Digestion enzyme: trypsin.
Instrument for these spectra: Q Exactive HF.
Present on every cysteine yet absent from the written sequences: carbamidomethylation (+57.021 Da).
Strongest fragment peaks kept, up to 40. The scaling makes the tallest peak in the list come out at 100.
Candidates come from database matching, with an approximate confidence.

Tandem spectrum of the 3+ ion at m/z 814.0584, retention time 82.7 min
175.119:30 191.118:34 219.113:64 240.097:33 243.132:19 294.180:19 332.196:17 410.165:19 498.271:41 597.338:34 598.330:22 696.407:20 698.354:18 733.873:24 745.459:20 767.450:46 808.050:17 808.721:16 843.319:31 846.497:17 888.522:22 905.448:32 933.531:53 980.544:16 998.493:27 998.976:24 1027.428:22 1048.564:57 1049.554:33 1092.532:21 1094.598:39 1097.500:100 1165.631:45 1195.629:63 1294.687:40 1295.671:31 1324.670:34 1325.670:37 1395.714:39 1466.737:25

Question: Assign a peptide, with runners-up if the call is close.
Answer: QQSTWDDLAAEFDSTTEVLKR [confident]

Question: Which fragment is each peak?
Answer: y1+ 175.119, b2-NH3+ 240.097, y10++ 598.330, y12++ 698.354, y13++ 733.873, y6+ 745.459, parent-H2O+++ 808.050, b7-H2O+ 843.319, y7+ 846.497, y16++ 905.448, y8+ 933.531, y17++ 998.493, b9-H2O+ 1027.428, y9+ 1048.564, y19++ 1092.532, y10+ 1195.629, y11+ 1324.670, y11+ iso1 1325.670, y12+ 1395.714, y13+ 1466.737
Likely co-fragmented peptide: AFIEANNVAVVGFFK (2+, m/z 813.44): b2+ 219.113, y2+ 294.180, b3+ 332.196, y4+ 498.271, y5+ 597.338, y6+ 696.407, y7+ 767.450, y10+ 1094.598, y11+ 1165.631, y12+ 1294.687